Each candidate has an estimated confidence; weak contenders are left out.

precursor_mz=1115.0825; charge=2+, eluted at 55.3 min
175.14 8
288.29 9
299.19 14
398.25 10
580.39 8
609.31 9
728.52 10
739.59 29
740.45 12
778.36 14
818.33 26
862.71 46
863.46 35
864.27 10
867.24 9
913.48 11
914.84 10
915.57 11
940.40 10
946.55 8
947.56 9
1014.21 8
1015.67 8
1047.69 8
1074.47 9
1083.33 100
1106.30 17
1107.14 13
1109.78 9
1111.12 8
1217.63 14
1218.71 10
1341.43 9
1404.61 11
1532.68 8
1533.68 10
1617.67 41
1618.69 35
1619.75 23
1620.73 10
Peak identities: 175.14 is y1 +R, 288.29 is y2 +I, 728.52 is y6, 913.48 is y8 +NA, 1404.61 is y12, 1532.68 is y13 +K, 867.24 is y15²⁺ +TV, 1015.67 is y18²⁺ +VVV, 299.19 is b3 +AQV, 398.25 is b4 +V, 940.40 is b9, 580.39 is b6-H2O, 1106.30 is precursor-H2O²⁺
Candidate peptides:
- AQVVVTVKDM(ox)NDNAPTIEIR (near certain, 99%)
Chemical formula: C94H161N27O33S; Calculated mass: 2228.1471 Da; Error: +1.5 ppm; Share of listed intensity explained: 20%; Cleavages seen: 11 of 19; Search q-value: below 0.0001; Residues the ladder does not order: A1-Q2, T6-V7, M10-D12, N13-A14, P15-E18

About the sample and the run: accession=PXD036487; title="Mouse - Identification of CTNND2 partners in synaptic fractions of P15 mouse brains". Origin (species): Mus musculus. Recorded for this sample: strain: Swiss; material: brain synaptic membrane fraction; time: postnatal day 15. Protein digestion was performed with trypsin. Mass spectrometer Orbitrap Fusion, fragmentation HCD. MS2 resolution: low (0.5 m/z tolerance).